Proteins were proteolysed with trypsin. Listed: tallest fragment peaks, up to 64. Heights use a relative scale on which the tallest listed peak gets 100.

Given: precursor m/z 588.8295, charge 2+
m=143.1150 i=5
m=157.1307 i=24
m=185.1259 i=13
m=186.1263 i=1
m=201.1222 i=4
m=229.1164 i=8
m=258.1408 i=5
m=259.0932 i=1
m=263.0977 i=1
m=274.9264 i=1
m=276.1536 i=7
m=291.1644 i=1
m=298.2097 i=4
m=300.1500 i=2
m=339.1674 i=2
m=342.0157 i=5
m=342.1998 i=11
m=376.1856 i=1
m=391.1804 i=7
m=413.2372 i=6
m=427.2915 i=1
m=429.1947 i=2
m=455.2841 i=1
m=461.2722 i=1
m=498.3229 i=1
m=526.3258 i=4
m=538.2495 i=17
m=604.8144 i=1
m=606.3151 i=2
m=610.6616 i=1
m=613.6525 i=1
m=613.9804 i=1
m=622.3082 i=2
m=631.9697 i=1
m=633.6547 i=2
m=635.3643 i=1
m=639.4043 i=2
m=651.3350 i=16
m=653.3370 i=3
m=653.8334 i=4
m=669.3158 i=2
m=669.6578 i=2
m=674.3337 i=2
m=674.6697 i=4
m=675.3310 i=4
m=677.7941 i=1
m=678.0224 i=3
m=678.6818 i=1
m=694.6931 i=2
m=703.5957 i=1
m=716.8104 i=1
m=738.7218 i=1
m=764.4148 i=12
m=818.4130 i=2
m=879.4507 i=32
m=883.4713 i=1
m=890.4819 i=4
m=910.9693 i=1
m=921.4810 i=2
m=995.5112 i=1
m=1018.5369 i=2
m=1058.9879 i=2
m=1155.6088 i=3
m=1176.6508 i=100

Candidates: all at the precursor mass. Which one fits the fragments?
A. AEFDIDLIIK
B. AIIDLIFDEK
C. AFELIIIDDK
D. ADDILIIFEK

B = AIIDLIFDEK. Totals of matched b and y ions: 0 for A, 11 for B, 0 for C and 1 for D.

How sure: very strong
Fragment assignments: {"a2": 157.1307, "b2": 185.1259, "internal ID-CO": 201.1222, "internal ID": 229.1164, "y2-H2O": 258.1408, "y2": 276.1536, "b3": 298.2097, "internal IID": 342.1998, "internal IFD": 376.1856, "y3": 391.1804, "b4": 413.2372, "internal IIDL": 455.2841, "a5": 498.3229, "b5": 526.3258, "y4": 538.2495, "b6": 639.4043, "y5": 651.3350, "y6": 764.4148, "y7": 879.4507, "b8-H2O": 883.4713, "precursor": 1176.6508}